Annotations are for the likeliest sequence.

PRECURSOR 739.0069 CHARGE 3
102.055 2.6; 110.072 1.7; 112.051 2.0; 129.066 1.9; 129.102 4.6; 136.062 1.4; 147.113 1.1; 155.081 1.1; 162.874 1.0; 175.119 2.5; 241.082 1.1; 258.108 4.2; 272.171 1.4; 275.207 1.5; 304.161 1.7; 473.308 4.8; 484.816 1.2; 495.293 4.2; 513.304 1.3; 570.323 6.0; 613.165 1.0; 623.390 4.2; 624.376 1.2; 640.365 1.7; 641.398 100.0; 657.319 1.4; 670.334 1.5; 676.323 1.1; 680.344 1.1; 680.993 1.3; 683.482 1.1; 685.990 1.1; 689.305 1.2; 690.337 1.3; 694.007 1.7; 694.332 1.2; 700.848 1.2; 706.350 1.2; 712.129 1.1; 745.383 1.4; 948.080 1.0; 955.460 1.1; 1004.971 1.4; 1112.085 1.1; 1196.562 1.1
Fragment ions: no assignments
Peptide call: no reliable match
Precursor neutral mass: 2213.999 Da

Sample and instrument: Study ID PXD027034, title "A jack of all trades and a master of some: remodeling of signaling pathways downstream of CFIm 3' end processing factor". The sample material stems from Homo sapiens. Recorded for this sample: material: cultured cells (cell line). The mass spectrometer used for acquisition was Q Exactive HF.